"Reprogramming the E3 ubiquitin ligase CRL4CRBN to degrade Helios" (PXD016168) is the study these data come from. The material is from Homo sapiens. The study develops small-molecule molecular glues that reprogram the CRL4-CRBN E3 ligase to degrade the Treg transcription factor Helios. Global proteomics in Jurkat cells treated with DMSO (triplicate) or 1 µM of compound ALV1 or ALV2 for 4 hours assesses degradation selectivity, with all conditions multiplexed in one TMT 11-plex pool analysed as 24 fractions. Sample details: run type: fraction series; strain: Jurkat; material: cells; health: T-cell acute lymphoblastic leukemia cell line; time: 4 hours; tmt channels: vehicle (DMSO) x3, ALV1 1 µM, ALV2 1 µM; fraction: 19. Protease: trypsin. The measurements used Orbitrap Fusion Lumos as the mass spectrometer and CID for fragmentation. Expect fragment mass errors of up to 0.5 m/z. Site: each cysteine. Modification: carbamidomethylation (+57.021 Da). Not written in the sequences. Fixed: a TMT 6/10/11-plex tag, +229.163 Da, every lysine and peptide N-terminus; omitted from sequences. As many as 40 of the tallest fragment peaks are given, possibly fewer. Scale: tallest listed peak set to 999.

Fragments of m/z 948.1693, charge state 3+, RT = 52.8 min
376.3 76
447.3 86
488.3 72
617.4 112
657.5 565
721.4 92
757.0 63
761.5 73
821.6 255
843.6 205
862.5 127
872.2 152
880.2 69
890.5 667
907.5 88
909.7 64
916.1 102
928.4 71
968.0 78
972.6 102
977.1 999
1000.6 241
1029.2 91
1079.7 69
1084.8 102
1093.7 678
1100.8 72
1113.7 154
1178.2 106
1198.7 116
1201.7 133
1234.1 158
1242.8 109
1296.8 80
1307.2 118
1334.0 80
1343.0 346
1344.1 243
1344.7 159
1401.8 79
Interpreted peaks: 376.3: y1 | 447.3: y2 | 657.5: y4 | 843.6: y6 | 972.6: y7 | 1100.8: y8 | 1201.7: y9 | 1401.8: y11 | 880.2: y12^2+ | 928.4: y13^2+ | 977.1: y14^2+ | 1113.7: y17^2+ | 1178.2: y18^2+ | 1242.8: y19^2+ | 488.3: b2 | 617.4: b3 | 761.5: b5 | 890.5: b6 | 721.4: b9^2+ | 757.0: b10^2+ | 821.6: b11^2+ | 872.2: b12^2+ | 1000.6: b14^2+ | 1029.2: b15^2+ | 1093.7: b16^2+ | 1198.7: b18^2+
Possible sequences:
1. EEEGSEPPKAETQEGEPIAK (firm)
PTMs: only the fixed ones; Error: +0.3 ppm; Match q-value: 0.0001; Precursor neutral mass: 2841.486 Da; Order not shown by the fragments: G4-S5, P17-I18